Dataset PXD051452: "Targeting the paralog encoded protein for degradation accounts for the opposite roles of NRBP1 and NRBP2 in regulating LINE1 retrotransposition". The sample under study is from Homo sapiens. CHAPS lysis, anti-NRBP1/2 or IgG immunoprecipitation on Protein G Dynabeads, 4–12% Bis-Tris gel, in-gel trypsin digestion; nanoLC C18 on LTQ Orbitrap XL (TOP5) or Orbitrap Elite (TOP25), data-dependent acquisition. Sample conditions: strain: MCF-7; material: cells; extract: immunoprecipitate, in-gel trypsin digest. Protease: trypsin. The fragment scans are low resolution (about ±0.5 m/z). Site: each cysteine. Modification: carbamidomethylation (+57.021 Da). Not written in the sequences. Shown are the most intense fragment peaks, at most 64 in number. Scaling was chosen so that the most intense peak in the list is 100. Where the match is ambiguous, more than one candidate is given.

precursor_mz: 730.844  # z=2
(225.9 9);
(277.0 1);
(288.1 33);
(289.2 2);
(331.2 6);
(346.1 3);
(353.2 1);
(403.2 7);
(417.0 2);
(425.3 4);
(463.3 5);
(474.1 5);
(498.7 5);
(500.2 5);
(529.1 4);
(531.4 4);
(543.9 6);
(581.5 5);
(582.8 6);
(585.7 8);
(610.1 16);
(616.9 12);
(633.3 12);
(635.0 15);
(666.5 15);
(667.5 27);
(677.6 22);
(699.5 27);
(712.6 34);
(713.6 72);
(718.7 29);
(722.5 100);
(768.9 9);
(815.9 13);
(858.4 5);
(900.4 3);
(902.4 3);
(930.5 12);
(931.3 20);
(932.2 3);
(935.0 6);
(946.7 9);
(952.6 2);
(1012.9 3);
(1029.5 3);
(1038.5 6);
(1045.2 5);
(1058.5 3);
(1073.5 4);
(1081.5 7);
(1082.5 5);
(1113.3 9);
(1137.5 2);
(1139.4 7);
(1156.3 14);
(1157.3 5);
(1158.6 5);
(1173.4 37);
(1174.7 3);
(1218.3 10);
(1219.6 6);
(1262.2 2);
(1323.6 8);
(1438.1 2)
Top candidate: KNHEEEM(+31.99)KDLR
Confidence: 90%
Other candidates: none in contention
Modifications: dioxidation on M7
Formula: C58H97N19O23S
Explained intensity: 22%
Bond coverage: 5 of 10
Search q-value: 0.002
Protein: Keratin, type I cytoskeletal 10 (KRT10, P13645)
Taxon: Homo sapiens
Order taken from the database: K1-N2, E4-M7, L10-R11
Fragment matches:
b2-NH3: 225.9
y2: 288.1
y3: 403.2
y4: 531.4
y9++ or a5: 610.1
b7: 930.5
b8: 1058.5
y8: 1081.5
y8 M+1: 1082.5
b9-NH3: 1156.3
b9-NH3 M+1: 1157.3
b9: 1173.4
y9: 1218.3